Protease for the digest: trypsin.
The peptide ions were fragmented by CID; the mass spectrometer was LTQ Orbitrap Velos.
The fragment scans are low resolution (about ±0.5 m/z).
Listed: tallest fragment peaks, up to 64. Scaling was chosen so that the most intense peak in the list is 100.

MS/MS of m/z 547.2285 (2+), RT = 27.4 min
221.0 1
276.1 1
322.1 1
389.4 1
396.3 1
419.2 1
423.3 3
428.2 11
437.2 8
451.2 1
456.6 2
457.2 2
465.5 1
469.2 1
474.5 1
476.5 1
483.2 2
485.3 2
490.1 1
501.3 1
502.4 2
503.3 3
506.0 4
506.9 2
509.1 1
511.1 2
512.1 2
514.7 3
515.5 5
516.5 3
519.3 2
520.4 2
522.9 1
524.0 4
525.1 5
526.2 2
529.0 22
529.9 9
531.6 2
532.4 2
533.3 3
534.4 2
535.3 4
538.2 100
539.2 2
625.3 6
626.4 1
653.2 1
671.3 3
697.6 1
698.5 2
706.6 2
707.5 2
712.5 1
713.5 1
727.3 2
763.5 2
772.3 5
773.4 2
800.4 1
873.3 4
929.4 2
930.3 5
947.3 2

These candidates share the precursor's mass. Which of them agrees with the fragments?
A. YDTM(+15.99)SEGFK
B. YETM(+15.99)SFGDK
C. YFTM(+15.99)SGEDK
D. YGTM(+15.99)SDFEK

D

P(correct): 0.99
Peaks accounted for:
423.3  y3
428.2  y7-18(2+)
437.2  y7(2+)
625.3  y5
626.4  y5 isotope
671.3  b6
772.3  y6
773.4  y6 isotope
873.3  y7
930.3  y8